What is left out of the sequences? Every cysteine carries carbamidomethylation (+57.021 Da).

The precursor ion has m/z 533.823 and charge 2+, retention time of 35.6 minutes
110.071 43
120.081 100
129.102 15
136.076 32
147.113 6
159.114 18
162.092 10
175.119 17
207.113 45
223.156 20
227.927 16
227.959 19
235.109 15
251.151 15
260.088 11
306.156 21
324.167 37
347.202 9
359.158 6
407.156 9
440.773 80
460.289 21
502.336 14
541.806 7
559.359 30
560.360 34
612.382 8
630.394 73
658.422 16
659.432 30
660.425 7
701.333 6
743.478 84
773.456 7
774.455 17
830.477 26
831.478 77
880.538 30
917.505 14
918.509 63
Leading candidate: SVHIQTLLR
Posterior probability: 99%
Could also be: none
Molecular formula: C47H83N15O13
Monoisotopic mass: 1065.6295 Da
Backbone bonds with an ion: 5 of 8
Neutral mass: 1065.631 Da
Peak assignments: immonium H = 110.071, a2+ = 159.114, y1+ = 175.119, b3-H2O+ = 306.156, b3+ = 324.167, y7++ = 440.773, y4+ = 502.336, y5-H2O+ = 612.382, y5+ = 630.394, y6+ = 743.478, y7+ = 880.538
Another precursor seems to contribute: FSGDVVLTAR [z=2] - b2+ = 235.109, y3+ = 347.202, b4+ = 407.156, y4+ = 460.289, y5+ = 559.359, y6+ = 658.422, y7+ = 773.456, y8+ = 830.477, y9+ = 917.505

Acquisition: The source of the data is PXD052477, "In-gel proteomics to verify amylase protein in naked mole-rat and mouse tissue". Organisms in this study: Mus musculus and Heterocephalus glaber. Protein digestion was performed with trypsin. Fragmentation by HCD; spectra measured on Orbitrap Exploris 480.